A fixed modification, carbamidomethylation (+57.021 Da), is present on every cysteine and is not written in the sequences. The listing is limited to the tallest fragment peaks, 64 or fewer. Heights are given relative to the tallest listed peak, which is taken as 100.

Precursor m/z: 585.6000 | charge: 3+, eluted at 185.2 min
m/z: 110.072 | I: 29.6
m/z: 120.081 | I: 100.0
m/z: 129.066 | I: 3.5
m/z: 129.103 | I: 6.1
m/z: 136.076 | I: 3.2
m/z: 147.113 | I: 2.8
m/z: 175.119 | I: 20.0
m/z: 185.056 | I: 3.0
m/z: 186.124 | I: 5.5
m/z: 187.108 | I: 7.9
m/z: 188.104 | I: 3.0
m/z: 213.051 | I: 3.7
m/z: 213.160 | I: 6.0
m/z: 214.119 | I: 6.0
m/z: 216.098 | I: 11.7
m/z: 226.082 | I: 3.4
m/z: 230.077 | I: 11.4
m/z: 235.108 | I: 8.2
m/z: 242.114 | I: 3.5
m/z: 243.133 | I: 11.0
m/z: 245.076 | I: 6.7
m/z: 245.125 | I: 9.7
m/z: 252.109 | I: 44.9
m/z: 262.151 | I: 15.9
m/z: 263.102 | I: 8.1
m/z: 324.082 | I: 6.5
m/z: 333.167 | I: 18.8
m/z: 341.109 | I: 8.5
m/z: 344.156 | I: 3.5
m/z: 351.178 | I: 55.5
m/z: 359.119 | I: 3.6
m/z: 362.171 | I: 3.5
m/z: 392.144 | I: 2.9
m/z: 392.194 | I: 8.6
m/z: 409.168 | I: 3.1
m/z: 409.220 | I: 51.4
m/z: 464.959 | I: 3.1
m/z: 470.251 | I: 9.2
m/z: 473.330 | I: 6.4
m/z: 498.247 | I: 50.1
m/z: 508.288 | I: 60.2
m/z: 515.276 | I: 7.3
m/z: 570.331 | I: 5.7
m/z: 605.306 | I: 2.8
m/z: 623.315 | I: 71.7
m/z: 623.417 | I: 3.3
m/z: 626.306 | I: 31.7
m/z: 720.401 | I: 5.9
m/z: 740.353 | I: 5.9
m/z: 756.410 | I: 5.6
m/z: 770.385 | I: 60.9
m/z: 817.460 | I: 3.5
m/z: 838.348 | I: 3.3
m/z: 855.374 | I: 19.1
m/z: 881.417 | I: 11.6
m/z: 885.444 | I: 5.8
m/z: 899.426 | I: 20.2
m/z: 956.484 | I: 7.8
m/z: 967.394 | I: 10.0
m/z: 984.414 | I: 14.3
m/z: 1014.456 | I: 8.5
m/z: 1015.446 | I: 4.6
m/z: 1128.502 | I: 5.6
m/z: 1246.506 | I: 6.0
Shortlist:
* HNVFQNDEFDVFSR isolated at M+1 (prob. 90%)
Mods: none
Theoretical neutral mass: 1752.7856 Da
Matched intensity: 85%
From protein: Activating signal cointegrator 1 complex subunit 2 (ASCC2, Q9H1I8)
Species: Homo sapiens
Identified fragments:
mz,ion
120.081,imm. F
623.315,y5
770.385,y6
508.288,y4
351.178,b3
409.220,y3
498.247,b4
252.109,b2
626.306,b5
110.072,imm. H
899.426,y7
175.119,y1
855.374,b7
333.167,b3-H2O
262.151,y2
984.414,b8
881.417,y7-H2O
230.077,int(ND)
967.394,b8-NH3
245.125,y2-NH3
470.251,a4
392.194,y3-NH3
341.109,int(NDE-H2O)
1014.456,y8
235.108,int(FS)
263.102,int(FD)
245.076,int(DE)
214.119,int(NV)
1246.506,b10
740.353,b6
1128.502,y9
186.124,int(NV-CO)
359.119,int(NDE)
362.171,int(FDV)
838.348,b7-NH3
392.144,int(DEF)
605.306,y5-H2O

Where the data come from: The sample derives from Homo sapiens. Conditions of this sample: strain: HEK293T; material: cells; method: Q Exactive, data-dependent MS/MS. The digesting enzyme was trypsin. Peptides were fragmented with HCD.